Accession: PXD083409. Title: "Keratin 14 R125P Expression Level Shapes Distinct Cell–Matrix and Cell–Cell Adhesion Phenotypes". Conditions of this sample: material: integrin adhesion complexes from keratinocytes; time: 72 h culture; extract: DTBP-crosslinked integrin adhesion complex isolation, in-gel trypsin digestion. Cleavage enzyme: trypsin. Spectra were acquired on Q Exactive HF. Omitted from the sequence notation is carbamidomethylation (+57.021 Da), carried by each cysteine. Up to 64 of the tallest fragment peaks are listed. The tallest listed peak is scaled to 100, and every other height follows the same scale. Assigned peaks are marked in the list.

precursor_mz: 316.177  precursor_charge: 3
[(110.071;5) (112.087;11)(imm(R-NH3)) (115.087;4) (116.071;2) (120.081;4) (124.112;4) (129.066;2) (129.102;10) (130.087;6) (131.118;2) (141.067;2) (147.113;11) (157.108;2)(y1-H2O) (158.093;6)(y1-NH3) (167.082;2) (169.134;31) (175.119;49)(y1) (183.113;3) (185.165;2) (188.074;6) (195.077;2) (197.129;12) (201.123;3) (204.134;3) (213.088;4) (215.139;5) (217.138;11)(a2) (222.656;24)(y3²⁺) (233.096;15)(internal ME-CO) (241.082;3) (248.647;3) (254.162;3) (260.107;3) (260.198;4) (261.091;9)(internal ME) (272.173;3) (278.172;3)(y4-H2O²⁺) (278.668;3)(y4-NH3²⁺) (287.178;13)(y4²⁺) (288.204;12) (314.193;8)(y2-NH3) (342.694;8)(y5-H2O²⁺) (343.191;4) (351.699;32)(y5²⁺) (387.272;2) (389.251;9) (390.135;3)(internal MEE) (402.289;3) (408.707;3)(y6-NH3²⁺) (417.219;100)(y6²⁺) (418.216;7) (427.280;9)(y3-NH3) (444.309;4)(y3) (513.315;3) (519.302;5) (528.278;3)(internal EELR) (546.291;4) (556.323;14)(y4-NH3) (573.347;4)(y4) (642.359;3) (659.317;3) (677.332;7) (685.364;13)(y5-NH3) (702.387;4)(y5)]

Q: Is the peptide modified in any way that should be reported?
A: Negative.

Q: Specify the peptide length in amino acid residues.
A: 7 residues long.

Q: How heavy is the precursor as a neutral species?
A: From (m/z − 1.00728) × 3 we get 945.509 Da.

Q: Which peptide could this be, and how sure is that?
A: LMEELRR
Probability correct: 0.95

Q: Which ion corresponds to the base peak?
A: At m/z 417.219 the ion is y6²⁺, which denotes the last 6 residues (MEELRR), charge 2+.

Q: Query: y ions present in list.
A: y1, y3, y4, y5 and y6.